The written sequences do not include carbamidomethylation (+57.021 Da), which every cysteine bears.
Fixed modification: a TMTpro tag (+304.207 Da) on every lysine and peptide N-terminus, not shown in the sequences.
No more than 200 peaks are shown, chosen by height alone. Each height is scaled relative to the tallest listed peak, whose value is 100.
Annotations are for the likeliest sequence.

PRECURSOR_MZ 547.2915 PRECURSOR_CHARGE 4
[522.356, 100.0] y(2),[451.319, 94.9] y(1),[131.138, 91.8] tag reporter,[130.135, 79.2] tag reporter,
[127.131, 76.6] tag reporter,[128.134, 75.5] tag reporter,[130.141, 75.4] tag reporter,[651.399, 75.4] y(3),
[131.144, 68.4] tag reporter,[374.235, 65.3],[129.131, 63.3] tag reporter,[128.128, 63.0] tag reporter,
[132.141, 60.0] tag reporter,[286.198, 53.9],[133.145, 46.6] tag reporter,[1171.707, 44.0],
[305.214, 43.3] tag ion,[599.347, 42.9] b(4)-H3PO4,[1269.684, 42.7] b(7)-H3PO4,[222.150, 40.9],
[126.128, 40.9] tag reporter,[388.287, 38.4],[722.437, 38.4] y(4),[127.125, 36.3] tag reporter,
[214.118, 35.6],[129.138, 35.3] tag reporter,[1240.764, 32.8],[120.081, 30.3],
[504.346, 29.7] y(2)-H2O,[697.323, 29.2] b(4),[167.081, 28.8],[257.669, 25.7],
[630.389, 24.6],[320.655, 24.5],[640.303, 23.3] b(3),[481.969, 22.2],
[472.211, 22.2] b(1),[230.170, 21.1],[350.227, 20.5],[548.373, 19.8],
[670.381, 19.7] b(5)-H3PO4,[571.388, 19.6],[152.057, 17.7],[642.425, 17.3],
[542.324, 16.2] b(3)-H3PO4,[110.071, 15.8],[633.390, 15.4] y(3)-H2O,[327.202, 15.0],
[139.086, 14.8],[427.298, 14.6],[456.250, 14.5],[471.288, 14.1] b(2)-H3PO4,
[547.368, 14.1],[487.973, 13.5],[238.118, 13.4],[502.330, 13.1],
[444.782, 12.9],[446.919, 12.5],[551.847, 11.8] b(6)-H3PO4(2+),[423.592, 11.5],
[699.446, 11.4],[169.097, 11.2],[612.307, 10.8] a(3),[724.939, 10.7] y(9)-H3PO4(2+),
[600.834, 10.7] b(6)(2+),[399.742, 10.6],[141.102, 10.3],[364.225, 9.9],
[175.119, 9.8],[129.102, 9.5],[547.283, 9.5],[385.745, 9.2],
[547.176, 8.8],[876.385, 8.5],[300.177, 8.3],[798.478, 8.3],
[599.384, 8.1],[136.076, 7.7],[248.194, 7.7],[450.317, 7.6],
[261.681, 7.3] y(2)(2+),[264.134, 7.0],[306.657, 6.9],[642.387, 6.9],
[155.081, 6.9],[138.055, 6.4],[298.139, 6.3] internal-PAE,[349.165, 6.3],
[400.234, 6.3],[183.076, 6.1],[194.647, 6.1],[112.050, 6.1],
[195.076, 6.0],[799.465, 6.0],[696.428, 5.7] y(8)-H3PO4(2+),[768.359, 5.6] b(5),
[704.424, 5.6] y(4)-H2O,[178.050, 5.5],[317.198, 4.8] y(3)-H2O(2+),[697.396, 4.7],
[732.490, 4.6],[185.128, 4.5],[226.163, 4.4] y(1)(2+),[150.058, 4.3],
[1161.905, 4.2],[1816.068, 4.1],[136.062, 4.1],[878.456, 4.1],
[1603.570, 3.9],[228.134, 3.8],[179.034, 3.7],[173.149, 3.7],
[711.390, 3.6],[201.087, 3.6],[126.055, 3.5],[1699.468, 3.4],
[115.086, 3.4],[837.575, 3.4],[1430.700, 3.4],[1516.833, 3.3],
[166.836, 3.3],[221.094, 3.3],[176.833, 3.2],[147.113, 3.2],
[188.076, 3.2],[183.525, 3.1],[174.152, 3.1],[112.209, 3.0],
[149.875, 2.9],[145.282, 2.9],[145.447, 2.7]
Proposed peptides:
1. S(+79.97)PAGAKS(+79.97)PAEAK, probability 99%
Modified residues: phosphorylation on S1 and phosphorylation on S7
Molecular formula: C71[13C]21H157N17[15N]6O32P2
Calculated monoisotopic mass: 2185.1367 Da
Precursor mass error: +0.1 ppm
Matched intensity: 58%
Bonds covered: 9 of 11
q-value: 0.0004
From protein: Neurofilament heavy polypeptide (Nefh, P16884)
Position in protein: 696-707
Protein's organism: Rattus norvegicus
Observed mass: 2185.137 Da
Residues whose order the peaks leave open: P2-A3, S7-P8

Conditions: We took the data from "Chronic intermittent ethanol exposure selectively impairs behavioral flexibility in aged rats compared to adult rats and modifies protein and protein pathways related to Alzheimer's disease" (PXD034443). This sample is of Rattus norvegicus origin. Experimental condition: material: hippocampus; time: young adult (8 weeks old at start); extract: phosphopeptide enrichment; tmt mix: ethanol gavage and water gavage rats; fraction: 10. Proteins were subjected to digestion with trypsin. The mass spectrometer used for acquisition was Q Exactive HF.